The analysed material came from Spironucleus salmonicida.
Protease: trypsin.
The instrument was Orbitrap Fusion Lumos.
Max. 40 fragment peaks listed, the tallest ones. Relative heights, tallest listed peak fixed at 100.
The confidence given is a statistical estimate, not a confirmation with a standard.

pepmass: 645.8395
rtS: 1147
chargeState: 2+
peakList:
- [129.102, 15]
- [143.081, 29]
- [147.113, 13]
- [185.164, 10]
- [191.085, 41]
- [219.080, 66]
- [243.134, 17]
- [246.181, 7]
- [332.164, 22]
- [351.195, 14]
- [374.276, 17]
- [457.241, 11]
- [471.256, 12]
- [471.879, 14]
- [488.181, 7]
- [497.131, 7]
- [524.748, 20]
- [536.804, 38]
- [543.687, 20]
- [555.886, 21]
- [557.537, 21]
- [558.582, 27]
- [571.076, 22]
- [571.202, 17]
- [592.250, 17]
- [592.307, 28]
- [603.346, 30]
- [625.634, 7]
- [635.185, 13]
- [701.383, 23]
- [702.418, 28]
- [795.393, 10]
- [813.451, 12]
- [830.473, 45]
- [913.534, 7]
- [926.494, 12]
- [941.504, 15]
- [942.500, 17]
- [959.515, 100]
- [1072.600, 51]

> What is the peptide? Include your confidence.
1) SMIEQVNDKVK: 99%

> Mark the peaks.
y8 = 959.515, b2 = 219.080, y9 = 1072.600, y7 = 830.473, a2 = 191.085, y9++ = 536.804, y5 = 603.346, y6 = 702.418, b3 = 332.164, y3 = 374.276, y8-H2O 13C = 942.500, internal IE = 243.134, y8-H2O = 941.504, y1-H2O = 129.102, y1 = 147.113, y7-NH3 = 813.451, y8-H2O++ = 471.256, internal VNDK = 457.241, y2 = 246.181

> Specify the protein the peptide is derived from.
Dynein heavy chain (SS50377_24561, A0A9P8LV32), residues 899 to 909; the same sequence is also encoded elsewhere (other genes: 3).